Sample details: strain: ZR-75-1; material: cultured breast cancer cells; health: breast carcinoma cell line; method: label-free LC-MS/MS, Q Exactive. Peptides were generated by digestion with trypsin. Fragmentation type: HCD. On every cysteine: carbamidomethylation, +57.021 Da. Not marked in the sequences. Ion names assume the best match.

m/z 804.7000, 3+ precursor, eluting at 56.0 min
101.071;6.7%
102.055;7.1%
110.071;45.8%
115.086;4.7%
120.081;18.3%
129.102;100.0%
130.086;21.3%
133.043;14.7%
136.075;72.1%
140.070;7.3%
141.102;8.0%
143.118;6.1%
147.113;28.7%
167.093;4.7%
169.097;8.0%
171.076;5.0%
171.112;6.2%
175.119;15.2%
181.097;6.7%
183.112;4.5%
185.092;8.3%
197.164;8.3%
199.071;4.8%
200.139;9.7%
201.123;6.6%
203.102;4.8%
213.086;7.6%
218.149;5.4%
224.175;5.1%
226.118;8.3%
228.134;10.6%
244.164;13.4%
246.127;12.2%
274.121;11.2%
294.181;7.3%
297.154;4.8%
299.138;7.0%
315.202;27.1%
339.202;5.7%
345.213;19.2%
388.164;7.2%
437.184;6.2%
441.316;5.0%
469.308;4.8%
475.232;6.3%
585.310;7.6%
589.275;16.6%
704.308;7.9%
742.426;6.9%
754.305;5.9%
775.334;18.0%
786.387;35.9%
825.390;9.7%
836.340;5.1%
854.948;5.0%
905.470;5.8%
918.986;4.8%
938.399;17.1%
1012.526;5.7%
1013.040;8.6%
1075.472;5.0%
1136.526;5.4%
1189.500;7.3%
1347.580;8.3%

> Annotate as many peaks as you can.
y1+ (147.11), y2+ (218.15), y3+ (315.20), y4+ (475.23), y5+ (589.28), y6+ (704.31), y7+ (775.33), y8+ (938.40), y11+ (1189.50), y13+ (1347.58), y14++ (754.31), b4+ (469.31), b6+ (742.43), y1-H2O+ (129.10), y1-NH3+ (130.09), y2-H2O+ (200.14), y2-NH3+ (201.12), b2-H2O+ (224.18), b3-NH3+ (339.20), a4+ (441.32), int. PA-CO (141.10), int. PA (169.10), int. LN (228.13), int. LC-CO (246.13), int. LC (274.12), int. NLC (388.16), int. CLY (437.18), imm. H (110.07), imm. C(cam) (133.04), imm. Y (136.08)

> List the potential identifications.
- KLNLCLYCGTGGHYADNCPAK: 99%

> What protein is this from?
Retrotransposon-derived protein PEG10 (PEG10, Q86TG7), residues 291 to 311.

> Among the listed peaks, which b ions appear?
b4 and b6.

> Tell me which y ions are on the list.
y1, y2, y3, y4, y5, y6, y7, y8, y11, y13 and y14.

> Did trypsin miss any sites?
Yes, 1; the enzyme did not cut after K1.